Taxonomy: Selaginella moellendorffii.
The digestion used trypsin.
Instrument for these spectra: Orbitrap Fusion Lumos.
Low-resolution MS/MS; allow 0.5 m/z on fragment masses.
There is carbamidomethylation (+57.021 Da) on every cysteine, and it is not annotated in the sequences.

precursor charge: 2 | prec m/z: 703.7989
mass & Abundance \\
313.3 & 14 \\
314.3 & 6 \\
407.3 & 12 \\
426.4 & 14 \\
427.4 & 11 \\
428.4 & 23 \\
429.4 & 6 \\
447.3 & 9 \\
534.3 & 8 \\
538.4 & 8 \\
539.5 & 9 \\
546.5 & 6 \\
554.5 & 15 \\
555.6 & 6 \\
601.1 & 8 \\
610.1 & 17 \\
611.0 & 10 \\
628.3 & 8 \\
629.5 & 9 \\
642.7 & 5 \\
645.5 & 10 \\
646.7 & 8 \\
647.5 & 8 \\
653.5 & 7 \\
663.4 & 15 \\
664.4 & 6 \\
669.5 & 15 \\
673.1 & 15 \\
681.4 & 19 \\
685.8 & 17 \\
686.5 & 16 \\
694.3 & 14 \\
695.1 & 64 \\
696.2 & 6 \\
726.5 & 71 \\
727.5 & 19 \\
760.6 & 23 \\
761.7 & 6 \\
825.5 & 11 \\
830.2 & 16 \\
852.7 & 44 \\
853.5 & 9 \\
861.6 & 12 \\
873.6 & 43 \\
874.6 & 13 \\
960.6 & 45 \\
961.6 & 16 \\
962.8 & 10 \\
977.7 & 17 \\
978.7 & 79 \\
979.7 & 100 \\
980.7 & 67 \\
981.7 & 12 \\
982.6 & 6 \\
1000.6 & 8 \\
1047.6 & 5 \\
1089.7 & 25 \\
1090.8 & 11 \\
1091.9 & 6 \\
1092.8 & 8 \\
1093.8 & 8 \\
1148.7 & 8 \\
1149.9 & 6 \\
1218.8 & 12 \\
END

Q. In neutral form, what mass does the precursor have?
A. By the relation M = (m/z − 1.00728) × 2, M is 1405.583 Da.

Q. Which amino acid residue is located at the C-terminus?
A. Residue: arginine (R).

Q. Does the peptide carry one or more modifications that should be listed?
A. No, nothing to report.

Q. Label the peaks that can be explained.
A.
407.3 y(3)
554.5 y(4)
669.5 y(5)
726.5 y(6)
873.6 y(7)
960.6 y(8)
1089.7 y(9)
1218.8 y(10)
610.1 y(10)^2
447.3 b(4)
534.3 b(5)
681.4 b(6)
1000.6 b(9)
663.4 b(6)-H2O
825.5 a(8)
695.1 prec-H2O^2
555.6 y(4) iso1
664.4 b(6)-H2O iso1
727.5 y(6) iso1
874.6 y(7) iso1
961.6 y(8) iso1
1090.8 y(9) iso1

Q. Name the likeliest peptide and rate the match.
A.
* TSEESFGDFTMR, near certain